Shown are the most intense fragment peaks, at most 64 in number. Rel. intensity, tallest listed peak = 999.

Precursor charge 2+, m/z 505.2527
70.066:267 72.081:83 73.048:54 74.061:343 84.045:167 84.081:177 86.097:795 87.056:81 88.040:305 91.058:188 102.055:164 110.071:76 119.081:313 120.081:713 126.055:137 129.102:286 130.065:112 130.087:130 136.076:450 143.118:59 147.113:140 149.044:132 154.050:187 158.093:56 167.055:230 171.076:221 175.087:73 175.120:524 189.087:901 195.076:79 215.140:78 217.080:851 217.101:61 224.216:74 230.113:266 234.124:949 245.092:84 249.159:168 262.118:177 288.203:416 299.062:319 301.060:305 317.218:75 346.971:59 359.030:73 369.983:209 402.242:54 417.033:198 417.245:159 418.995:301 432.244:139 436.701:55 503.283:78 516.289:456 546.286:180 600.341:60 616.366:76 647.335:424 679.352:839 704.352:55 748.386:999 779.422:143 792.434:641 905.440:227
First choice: NFTTEEIR
Conf.: almost certain, 99%
Molecular formula: C43H68N12O16 | Calculated mass: 1008.4876 Da | Intensity explained: 37% | Backbone bonds with an ion: 6 of 7 | Protein match: Elongation factor 2 (BJF96_g2398, A0A2J8CTE7) | Precursor neutral mass: 1008.491 Da | Order taken from the database: N1-F2
Fragment matches:
70.066 267 unknown
72.081 83 unknown
73.048 54 unknown
74.061 343 imm(T)
84.045 167 imm(E-18)
84.081 177 unknown
86.097 795 imm(L/I)
87.056 81 a1
88.040 305 unknown
91.058 188 unknown
102.055 164 imm(E)
110.071 76 unknown
119.081 313 unknown
120.081 713 imm(F)
126.055 137 unknown
129.102 286 unknown
130.065 112 unknown
130.087 130 unknown
136.076 450 unknown
143.118 59 unknown
147.113 140 unknown
149.044 132 unknown
154.050 187 unknown
158.093 56 y1-17
167.055 230 unknown
171.076 221 unknown
175.087 73 unknown
175.120 524 y1
189.087 901 unknown
195.076 79 unknown
215.140 78 unknown
217.080 851 unknown
217.101 61 unknown
224.216 74 unknown
230.113 266 unknown
234.124 949 a2
245.092 84 b2-17
249.159 168 unknown
262.118 177 b2
288.203 416 y2
299.062 319 unknown
301.060 305 unknown
317.218 75 unknown
346.971 59 unknown
359.030 73 unknown
369.983 209 unknown
402.242 54 unknown
417.033 198 unknown
417.245 159 y3
418.995 301 unknown
432.244 139 unknown
436.701 55 unknown
503.283 78 unknown
516.289 456 unknown
546.286 180 y4
600.341 60 unknown
616.366 76 unknown
647.335 424 y5
679.352 839 unknown
704.352 55 unknown
748.386 999 y6
779.422 143 unknown
792.434 641 unknown
905.440 227 unknown

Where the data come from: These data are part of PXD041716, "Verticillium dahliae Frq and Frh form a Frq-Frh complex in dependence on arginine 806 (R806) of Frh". Organism of origin: Verticillium dahliae JR2. Experimental condition: strain: JR2; material: mycelium; medium: simulated xylem medium; time: 2 days; extract: GFP pull-down eluate. Digested with trypsin. Mass spectrometer used: Q Exactive HF. The software merged each recognised isotope cluster into one peak at charge 1.